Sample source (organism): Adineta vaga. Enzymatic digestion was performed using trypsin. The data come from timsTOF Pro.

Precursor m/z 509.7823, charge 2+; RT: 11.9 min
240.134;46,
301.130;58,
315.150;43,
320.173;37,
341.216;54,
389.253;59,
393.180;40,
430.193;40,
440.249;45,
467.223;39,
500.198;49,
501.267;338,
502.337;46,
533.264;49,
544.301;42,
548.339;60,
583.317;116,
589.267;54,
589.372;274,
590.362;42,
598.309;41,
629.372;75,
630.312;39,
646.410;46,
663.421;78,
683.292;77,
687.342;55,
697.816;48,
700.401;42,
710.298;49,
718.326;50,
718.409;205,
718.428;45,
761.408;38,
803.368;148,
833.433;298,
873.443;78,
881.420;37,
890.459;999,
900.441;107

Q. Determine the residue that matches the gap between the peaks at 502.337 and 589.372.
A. Observed difference: 87.035. Matching residue: serine (S). Residue mass: 87.032.

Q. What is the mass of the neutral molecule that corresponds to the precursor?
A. Computed: 1017.550 Da. Method: (m/z − 1.00728) × 2.

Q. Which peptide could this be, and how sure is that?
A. KGDESLLTR [0.99]

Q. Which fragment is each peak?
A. y3 (389.253), b4 (430.193), b5-NH3 (500.198), parent-NH3++ (501.267), y4 (502.337), y5 (589.372), b6 (630.312), y6-H2O (700.401), y6 (718.409), y7 (833.433), y8-NH3 (873.443), y8 (890.459)